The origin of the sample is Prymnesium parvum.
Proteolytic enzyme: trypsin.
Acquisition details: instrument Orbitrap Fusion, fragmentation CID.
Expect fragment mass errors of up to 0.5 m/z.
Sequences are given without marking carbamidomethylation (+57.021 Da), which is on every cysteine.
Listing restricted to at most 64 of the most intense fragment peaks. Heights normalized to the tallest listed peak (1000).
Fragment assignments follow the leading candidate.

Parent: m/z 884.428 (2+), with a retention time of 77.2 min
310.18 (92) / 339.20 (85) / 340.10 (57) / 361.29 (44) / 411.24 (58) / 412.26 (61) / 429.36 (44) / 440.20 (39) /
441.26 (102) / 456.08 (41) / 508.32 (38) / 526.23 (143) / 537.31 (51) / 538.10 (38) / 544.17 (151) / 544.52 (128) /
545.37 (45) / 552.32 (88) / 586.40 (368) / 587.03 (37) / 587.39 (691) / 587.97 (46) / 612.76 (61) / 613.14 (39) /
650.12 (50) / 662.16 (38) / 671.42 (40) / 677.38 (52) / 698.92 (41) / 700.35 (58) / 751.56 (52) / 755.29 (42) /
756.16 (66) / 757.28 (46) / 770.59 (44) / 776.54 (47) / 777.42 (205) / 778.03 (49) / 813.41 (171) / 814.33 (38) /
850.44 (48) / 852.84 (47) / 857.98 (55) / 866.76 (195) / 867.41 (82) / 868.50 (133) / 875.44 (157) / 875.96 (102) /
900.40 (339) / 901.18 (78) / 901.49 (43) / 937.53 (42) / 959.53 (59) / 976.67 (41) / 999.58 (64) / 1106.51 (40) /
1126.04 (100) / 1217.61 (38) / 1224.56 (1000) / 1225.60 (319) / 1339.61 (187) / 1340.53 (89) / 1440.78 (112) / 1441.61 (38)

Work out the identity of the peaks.
y5 at 552.32, y8 at 813.41, y9 at 900.40, y10 at 999.58, y12 at 1224.56, y12²⁺ at 612.76, y13 at 1339.61, y14 at 1440.78, y15²⁺ at 777.42, b4 at 429.36, b5 at 544.17, b8 at 868.50, b3-H2O at 310.18, b4-H2O at 411.24, b4-NH3 at 412.26, b5-H2O at 526.23, b7-H2O at 751.56, b8-H2O at 850.44, b9-H2O at 937.53, prec-H2O²⁺ at 875.44, y8 13C at 814.33, y12 13C at 1225.60, y13 13C at 1340.53, y14 13C at 1441.61

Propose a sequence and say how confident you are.
LTITDPQVSGGFSSACK
P(correct): 99%
Not ruled out: none found

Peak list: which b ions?
b4, b5 and b8.

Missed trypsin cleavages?
Zero.

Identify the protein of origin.
Phosphotransferase (AB1Y20_009144, A0AB34JZI5), residues 345 to 361.

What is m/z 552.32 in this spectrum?
m/z 552.32 = y5; the last 5 residues (SSACK), charge 1+.